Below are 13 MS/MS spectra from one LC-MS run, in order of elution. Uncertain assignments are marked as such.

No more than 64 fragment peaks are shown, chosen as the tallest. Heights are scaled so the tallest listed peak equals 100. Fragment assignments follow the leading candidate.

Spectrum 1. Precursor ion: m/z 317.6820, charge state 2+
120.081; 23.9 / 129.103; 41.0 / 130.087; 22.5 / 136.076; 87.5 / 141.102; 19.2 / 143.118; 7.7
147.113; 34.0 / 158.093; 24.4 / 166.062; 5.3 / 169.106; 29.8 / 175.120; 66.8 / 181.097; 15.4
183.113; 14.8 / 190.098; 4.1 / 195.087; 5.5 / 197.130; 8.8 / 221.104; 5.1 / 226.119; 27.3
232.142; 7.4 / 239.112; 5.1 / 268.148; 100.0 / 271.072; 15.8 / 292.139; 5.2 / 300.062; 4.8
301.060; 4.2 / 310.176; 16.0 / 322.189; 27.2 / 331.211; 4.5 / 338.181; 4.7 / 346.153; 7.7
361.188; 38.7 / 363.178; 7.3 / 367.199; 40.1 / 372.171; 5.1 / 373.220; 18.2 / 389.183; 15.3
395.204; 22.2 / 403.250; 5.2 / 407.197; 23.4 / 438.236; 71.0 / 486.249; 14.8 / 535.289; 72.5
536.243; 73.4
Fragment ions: no assignments
Top hit: none found
Observed mass: 633.349 Da

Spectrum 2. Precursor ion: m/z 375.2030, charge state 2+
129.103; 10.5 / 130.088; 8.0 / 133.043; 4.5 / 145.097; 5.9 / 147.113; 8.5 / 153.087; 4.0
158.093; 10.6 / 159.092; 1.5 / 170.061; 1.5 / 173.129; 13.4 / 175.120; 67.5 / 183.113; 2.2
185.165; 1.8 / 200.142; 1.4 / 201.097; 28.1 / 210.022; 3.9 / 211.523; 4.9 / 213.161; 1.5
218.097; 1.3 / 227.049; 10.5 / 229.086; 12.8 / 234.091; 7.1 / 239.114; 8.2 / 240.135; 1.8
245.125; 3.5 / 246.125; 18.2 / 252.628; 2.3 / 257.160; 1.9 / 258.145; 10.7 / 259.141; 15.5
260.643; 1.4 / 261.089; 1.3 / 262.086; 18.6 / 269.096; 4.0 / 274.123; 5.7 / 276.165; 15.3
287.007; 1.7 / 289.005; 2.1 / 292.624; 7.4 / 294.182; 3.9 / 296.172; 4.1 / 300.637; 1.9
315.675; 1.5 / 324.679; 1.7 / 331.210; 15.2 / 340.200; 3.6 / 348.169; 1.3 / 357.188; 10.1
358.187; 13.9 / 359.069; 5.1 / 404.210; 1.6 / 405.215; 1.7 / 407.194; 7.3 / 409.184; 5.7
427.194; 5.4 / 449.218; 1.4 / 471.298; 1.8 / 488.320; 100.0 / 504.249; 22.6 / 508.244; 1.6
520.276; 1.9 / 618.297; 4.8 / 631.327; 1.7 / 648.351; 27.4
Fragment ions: no assignments
Top hit: unknown
Observed mass: 748.391 Da

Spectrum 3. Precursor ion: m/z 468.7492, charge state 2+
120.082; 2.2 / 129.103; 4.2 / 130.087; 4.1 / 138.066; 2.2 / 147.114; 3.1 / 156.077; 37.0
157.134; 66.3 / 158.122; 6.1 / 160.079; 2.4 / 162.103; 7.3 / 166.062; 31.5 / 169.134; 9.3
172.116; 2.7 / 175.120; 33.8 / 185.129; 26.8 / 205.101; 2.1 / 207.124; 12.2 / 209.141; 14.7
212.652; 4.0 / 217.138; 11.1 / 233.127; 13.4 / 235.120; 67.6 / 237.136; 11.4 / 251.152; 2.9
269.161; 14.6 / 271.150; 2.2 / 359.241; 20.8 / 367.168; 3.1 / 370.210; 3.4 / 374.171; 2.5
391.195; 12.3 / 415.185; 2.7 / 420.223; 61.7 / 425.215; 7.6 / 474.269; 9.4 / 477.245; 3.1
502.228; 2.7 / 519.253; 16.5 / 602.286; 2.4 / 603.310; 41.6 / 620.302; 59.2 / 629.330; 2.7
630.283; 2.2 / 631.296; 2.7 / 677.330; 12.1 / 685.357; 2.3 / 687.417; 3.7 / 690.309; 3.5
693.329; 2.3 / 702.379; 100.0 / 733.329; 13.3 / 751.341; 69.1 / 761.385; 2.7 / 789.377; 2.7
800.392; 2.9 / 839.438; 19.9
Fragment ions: no assignments
Top hit: unassigned
Observed mass: 935.484 Da

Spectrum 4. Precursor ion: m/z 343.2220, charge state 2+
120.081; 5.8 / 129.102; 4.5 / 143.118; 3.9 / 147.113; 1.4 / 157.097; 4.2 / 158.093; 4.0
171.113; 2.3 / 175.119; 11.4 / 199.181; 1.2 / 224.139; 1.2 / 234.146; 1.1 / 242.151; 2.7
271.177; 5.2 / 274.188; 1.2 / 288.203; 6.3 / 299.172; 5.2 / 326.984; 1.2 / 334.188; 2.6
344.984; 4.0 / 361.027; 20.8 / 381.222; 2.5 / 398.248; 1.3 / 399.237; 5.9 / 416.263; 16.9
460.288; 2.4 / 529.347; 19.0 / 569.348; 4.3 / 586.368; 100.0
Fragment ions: 175.119 [y1] | 529.347 [y5] | 586.368 [y6] | 157.097 [b2] | 158.093 [y1-NH3] | 569.348 [y6-NH3] | 129.102 [a2] | 143.118 [int(VA-CO)] | 171.113 [int(VA)] | 242.151 [int(GAL)]
Top hit: VGALVAR [about even, 40%] / VGLAVAR [less likely, 5%] / other [about even, 55%]
Observed mass: 684.429 Da

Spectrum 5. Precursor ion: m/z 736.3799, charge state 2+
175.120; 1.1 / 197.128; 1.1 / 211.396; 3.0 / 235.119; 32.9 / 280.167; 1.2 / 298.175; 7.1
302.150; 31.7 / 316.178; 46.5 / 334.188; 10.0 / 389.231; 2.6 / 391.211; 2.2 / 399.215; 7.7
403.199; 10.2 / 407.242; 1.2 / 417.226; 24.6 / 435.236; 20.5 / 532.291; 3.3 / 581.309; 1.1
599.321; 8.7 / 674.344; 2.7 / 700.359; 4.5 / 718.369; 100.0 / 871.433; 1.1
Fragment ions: no assignments
Top hit: unknown
Observed mass: 1470.745 Da

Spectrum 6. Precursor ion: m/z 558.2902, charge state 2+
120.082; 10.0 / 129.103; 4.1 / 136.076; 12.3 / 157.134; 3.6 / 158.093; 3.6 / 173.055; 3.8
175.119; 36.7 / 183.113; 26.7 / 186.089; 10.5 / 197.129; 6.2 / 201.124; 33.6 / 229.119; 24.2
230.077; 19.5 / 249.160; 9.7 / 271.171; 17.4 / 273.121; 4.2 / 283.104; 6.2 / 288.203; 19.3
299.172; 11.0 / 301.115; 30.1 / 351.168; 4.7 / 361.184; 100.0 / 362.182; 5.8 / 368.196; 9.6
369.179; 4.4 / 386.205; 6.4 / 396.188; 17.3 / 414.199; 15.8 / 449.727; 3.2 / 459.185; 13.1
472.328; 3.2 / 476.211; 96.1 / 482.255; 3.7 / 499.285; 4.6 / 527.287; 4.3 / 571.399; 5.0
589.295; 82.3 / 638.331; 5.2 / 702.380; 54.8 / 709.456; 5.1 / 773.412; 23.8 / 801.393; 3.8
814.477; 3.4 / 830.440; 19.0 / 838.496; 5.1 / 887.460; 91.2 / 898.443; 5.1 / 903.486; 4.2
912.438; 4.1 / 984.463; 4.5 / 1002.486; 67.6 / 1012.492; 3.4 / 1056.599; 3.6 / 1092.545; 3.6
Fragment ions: 175.119 [y1] | 589.295 [y5] | 830.440 [y8] | 887.460 [y9] | 229.119 [b2] | 527.287 [b6] | 158.093 [y1-NH3] | 273.121 [y2-NH3] | 201.124 [a2] | 186.089 [int(AGG)] | 299.172 [int(GIAG)]
Top hit: VEGIAGGIEDR [about even, 45%] / other [about even, 55%]
Observed mass: 1114.566 Da

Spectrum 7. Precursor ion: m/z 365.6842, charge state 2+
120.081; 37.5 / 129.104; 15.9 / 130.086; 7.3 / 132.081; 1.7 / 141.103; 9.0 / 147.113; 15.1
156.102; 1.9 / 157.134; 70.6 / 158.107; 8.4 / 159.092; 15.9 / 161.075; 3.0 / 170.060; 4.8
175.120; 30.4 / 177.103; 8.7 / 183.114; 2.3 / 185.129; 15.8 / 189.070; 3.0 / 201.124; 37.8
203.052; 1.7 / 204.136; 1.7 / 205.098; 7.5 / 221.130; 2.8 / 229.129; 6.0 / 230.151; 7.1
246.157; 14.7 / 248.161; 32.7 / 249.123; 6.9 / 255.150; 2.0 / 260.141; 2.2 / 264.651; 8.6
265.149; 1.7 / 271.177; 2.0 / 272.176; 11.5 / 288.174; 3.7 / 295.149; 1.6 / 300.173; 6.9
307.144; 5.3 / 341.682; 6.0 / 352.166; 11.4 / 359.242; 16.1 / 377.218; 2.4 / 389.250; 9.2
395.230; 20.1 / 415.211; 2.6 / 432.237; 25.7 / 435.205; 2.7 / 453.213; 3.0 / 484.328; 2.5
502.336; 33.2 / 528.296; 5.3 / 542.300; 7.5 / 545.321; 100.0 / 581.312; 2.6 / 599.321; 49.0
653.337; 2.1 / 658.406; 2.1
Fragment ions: no assignments
Top hit: unknown
Observed mass: 729.354 Da

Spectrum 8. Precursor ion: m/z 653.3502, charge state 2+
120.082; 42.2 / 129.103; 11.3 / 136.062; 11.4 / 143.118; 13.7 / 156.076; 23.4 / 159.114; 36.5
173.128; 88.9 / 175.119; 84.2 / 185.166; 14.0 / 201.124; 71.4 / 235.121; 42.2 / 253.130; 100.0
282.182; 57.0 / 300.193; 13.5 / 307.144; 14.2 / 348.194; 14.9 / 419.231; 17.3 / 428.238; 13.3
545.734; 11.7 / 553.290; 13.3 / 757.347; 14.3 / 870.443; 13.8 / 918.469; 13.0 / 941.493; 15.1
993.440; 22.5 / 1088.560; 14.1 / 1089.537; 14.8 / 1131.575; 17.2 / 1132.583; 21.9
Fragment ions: 175.119 [y1] | 553.290 [y9++] | 201.124 [b2] | 348.194 [b3] | 419.231 [b4] | 1131.575 [b10] | 428.238 [y3-H2O] | 757.347 [y6-NH3] | 870.443 [y7-NH3] | 941.493 [y8-NH3] | 1088.560 [y9-NH3] | 173.128 [a2] | 120.082 [Imm-F] | 1132.583 [b10 iso1]
Top hit: SIFALVNDRDR [more likely than not, 80%] / other [less likely, 20%]
Observed mass: 1304.686 Da

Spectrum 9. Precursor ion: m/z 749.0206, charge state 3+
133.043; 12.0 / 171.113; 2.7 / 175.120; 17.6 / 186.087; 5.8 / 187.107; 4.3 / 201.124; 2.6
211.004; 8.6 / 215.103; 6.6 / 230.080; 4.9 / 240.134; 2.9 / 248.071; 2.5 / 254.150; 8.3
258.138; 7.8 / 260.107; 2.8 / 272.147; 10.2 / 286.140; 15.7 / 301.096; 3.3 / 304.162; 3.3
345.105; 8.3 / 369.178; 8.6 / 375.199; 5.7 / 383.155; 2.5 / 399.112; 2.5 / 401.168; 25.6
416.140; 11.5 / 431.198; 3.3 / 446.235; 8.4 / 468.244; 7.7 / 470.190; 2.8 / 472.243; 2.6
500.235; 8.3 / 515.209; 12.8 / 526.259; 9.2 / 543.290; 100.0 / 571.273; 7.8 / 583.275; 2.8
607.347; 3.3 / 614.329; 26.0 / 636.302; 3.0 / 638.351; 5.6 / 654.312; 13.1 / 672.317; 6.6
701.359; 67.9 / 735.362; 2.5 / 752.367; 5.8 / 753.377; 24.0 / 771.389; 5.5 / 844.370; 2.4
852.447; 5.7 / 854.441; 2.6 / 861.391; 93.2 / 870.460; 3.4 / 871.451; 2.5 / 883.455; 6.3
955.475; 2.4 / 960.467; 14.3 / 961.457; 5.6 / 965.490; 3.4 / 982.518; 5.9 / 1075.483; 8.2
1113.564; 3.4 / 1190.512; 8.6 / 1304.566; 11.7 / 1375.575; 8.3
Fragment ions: no assignments
Top hit: unknown
Observed mass: 2244.040 Da

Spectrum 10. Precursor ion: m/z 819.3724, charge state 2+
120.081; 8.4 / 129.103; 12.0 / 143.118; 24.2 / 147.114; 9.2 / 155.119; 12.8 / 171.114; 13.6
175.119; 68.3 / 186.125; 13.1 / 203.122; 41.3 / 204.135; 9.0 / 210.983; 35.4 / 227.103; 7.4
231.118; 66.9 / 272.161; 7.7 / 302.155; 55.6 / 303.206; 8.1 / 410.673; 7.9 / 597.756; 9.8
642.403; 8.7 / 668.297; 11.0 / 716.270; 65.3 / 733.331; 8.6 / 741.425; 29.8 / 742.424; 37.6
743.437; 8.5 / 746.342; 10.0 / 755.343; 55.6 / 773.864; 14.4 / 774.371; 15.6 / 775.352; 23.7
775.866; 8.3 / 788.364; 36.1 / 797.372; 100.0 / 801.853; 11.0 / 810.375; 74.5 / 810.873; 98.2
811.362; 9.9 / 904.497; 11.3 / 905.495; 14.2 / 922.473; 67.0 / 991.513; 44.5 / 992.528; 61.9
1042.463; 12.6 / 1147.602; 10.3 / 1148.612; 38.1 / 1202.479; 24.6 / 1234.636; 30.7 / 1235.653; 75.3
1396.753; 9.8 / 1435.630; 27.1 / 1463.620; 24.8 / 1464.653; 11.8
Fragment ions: no assignments
Top hit: no peptide assigned
Observed mass: 1636.730 Da

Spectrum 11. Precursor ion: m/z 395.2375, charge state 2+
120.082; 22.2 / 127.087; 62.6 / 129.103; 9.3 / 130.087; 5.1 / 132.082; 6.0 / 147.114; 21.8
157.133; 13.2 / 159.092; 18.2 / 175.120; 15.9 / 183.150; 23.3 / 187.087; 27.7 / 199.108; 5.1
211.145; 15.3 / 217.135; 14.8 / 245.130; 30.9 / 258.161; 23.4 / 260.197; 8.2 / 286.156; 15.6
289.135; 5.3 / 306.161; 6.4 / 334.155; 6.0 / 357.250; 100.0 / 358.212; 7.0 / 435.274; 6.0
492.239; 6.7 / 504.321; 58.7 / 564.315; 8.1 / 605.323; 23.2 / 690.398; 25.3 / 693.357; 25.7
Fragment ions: no assignments
Top hit: unassigned
Observed mass: 788.460 Da

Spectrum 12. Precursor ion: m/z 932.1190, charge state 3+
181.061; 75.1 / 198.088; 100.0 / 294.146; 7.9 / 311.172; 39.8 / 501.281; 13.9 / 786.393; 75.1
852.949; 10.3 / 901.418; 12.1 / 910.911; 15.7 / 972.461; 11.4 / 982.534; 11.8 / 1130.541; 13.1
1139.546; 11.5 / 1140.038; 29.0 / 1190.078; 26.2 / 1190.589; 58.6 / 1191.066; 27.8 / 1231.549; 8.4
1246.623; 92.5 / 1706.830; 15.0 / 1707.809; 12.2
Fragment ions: no assignments
Top hit: unknown
Observed mass: 2793.335 Da

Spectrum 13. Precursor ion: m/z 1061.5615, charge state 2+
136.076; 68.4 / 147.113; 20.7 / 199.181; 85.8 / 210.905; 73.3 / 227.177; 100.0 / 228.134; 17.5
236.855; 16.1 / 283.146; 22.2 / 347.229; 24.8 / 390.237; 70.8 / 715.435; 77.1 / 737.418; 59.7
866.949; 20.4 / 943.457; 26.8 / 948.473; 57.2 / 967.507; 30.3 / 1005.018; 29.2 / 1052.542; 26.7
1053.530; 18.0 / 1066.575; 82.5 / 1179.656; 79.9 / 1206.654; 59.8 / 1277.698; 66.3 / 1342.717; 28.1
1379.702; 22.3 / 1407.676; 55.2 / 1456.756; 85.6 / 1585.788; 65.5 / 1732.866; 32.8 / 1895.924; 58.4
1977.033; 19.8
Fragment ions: no assignments
Top hit: not identified
Observed mass: 2121.108 Da

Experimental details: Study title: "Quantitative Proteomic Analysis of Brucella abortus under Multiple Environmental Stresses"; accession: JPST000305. Derived from Brucella abortus. Recorded for this sample: strain: 104-M; material: cells. The sample was digested using trypsin. Spectra from Q Exactive.